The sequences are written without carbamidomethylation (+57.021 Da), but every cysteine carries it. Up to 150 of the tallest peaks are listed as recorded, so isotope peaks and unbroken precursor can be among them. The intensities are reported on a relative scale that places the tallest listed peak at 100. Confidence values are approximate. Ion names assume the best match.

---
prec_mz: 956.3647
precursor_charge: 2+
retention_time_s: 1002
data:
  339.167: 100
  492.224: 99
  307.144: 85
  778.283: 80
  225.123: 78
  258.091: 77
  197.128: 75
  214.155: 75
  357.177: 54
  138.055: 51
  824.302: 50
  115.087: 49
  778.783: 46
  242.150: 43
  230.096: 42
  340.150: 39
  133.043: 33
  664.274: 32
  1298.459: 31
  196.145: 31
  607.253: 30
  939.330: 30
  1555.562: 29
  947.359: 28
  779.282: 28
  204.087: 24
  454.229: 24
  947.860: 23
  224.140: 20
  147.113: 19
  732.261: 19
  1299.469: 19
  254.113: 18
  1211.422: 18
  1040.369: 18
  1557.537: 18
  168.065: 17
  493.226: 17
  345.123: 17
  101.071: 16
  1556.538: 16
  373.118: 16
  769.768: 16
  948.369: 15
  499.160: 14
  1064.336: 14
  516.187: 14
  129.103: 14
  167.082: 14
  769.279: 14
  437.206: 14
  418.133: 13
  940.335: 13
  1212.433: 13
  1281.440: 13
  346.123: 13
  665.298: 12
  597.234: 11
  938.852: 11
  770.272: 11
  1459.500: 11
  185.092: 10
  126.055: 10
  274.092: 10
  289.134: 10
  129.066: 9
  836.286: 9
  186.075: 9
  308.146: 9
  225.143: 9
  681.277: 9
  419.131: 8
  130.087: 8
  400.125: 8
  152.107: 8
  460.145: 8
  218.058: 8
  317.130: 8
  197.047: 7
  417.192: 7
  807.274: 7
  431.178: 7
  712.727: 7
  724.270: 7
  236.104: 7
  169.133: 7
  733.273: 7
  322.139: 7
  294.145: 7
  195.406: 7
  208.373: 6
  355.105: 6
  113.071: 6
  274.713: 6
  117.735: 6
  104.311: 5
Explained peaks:
y1 +K: 147.113
y2 +C: 307.144
y4 +GQ: 492.224
y5 +N[Deamidated]: 607.253
y6 +G: 664.274
y7 +C: 824.302
y8 +D: 939.330
y9 +T: 1040.369
y14: 1555.562
y14²⁺: 778.283
b2 +QL: 242.150
b3 +D: 357.177
b4 +P: 454.229
y1-H2O: 129.103
y1-NH3: 130.087
y2-H2O: 289.134
y3-H2O: 417.192
y7-NH3: 807.274
y12-NH3: 1281.440
y14-H2O²⁺: 769.279
y14-NH3²⁺: 769.768
b2-H2O: 224.140
b2-NH3: 225.123
b3-H2O: 339.167
b3-NH3: 340.150
b4-NH3: 437.206
b5-NH3: 597.234
a1: 101.071
a2: 214.155
precursor-H2O²⁺: 947.359
internal-CG: 218.058
internal-PC-CO: 230.096
internal-PC: 258.091
internal-PCS: 345.123
internal-DPC: 373.118
internal-PCSGN: 516.187
C(cam) immonium: 133.043
y2+i: 308.146
y4+i: 493.226
y14-NH3²⁺+i: 770.272
y14²⁺+i: 778.783
y14²⁺+2i: 779.282
y8+i: 940.335
precursor-H2O²⁺+i: 947.860
precursor-H2O²⁺+2i: 948.369
Peptide call: QLDPCSGNTDCGN[Deamidated]GQCK
Reliability: confident
PTMs: deamidation on N13
Elemental formula: C71H114N24O32S3
Precursor error: -2.3 ppm
Matched intensity: 67%
From protein: EGF-like domain-containing protein (LOC106606371, A0A1S3S0Q1)
Organism: Salmo salar
Neutral mass: 1910.715 Da

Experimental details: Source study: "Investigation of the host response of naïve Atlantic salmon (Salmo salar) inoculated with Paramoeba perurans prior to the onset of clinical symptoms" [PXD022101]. The sample is from Salmo salar. Conditions of this sample: material: blood serum. Digestion enzyme: trypsin. Instrument: Q Exactive (fragmentation by HCD).